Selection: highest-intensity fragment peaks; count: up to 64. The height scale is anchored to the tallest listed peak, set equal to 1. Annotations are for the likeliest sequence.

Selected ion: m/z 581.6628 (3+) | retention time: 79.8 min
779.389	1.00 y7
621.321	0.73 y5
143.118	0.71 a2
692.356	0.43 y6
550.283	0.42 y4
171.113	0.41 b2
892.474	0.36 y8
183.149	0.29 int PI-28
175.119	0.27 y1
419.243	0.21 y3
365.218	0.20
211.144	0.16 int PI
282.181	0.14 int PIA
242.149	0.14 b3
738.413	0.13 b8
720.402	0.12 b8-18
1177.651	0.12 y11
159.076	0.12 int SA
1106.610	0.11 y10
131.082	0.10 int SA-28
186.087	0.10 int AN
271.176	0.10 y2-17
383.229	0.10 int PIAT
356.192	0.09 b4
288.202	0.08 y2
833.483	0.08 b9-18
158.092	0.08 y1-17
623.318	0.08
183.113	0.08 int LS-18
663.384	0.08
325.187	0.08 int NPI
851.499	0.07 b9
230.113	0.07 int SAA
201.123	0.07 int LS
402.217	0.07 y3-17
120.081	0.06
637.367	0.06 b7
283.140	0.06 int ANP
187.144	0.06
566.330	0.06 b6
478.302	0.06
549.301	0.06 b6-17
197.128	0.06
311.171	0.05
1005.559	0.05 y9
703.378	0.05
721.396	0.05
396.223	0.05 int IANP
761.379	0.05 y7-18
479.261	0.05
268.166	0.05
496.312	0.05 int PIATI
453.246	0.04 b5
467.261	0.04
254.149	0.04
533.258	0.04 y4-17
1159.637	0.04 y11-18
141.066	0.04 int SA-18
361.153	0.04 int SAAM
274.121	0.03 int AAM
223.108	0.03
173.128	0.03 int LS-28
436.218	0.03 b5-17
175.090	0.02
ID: GIANPIATILSAAMMLR
Chance of being right: 0.99
Competing matches: -
Mods: none
Elemental formula: C76H135N21O21S2
Explained intensity: 89%
Backbone bonds with an ion: 15 of 16
Observed mass: 1741.967 Da
Residues the ladder does not order: G1-I2

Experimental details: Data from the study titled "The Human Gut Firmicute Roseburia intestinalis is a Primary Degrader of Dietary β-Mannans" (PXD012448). Sample species: Roseburia intestinalis L1-82. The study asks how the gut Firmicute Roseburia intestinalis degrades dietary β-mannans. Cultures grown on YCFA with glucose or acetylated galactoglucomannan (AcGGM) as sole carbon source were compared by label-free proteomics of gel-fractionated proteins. Conditions of this sample: strain: L1-82; genome: PRJNA30005; medium: YCFA with 0.5% glucose; time: mid-exponential phase. Enzymatic digestion was performed using trypsin. Mass spectrometer Q Exactive, fragmentation HCD.